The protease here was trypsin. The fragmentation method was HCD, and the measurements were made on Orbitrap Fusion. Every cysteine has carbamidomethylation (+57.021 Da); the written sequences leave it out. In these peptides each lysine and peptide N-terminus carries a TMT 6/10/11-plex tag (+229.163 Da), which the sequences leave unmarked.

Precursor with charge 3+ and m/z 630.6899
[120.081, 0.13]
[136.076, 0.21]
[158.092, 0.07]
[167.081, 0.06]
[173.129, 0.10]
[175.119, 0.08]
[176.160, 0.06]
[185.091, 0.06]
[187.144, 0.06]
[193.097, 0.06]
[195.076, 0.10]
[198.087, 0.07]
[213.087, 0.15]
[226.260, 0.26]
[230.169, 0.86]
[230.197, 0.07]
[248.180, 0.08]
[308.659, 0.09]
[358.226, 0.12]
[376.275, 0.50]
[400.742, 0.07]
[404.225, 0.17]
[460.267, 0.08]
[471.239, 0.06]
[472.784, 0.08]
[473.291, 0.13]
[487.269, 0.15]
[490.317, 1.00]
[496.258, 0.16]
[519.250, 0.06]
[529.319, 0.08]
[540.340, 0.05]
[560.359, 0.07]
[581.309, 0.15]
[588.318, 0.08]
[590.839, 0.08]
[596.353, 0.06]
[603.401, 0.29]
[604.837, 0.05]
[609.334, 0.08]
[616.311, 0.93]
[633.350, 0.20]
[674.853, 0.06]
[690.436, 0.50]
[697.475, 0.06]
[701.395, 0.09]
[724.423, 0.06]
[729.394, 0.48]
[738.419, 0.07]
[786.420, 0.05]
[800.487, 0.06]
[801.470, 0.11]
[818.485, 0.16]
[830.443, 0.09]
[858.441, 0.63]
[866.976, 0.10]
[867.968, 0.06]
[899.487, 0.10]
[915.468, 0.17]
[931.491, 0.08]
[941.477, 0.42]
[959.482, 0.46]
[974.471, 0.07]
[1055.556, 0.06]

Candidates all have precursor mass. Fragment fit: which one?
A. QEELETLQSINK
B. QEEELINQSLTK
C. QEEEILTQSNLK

Choose A, QEELETLQSINK.

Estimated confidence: confident
Annotated peaks:
230.169 → cleaved tag
358.226 → b1+
376.275 → y1+
400.742 → y5-H2O++
473.291 → y2-NH3+
487.269 → b2+
490.317 → y2+
588.318 → a3+
603.401 → y3+
616.311 → b3+
690.436 → y4+
701.395 → a4+
729.394 → b4+
800.487 → y5-H2O+
801.470 → y5-NH3+
818.485 → y5+
830.443 → a5+
858.441 → b5+
931.491 → a6+
941.477 → b6-H2O+
959.482 → b6+